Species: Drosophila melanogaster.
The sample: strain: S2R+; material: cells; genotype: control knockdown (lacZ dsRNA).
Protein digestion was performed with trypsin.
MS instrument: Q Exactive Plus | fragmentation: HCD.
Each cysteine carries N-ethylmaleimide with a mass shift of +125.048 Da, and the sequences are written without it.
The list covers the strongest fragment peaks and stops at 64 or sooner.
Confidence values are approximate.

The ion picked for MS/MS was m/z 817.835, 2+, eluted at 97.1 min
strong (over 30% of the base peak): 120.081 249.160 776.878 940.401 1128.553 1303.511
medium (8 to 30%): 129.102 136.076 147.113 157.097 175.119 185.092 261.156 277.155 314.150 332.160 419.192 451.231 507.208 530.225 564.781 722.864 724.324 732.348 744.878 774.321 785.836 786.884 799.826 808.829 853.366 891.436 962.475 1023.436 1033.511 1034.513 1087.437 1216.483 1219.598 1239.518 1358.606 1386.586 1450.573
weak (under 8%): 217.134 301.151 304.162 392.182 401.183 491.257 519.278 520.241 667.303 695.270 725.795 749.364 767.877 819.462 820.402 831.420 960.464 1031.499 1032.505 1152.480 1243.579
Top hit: SPFSEM[+15.9949]SEGSEFQ[+0.9840]R
P(correct): 99%
PTMs: oxidation on M6 and deamidation on Q13; Calculated monoisotopic mass: 1633.6566 Da; Matched intensity: 49%; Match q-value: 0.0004; Protein's organism: Drosophila melanogaster; Observed mass: 1633.655 Da; Residues whose order the peaks leave open: S10-E11
Interpreted peaks:
- imm F, 120.081
- a2, 157.097
- y1, 175.119
- b2, 185.092
- y2, 304.162
- b3-H2O, 314.150
- b3, 332.160
- b4-H2O, 401.183
- b4, 419.192
- y3, 451.231
- b5-H2O, 530.225
- y5, 667.303
- b6, 695.270
- y6, 724.324
- y12++, 725.795
- y13++, 774.321
- precursor-CH4SO++, 785.836
- precursor-H2O++, 808.829
- y7, 853.366
- y8, 940.401
- y9-CH4SO, 1023.436
- y9, 1087.437
- y10-CH4SO, 1152.480
- y10, 1216.483
- y11-CH4SO, 1239.518
- y11, 1303.511
- y12-CH4SO, 1386.586
- y12, 1450.573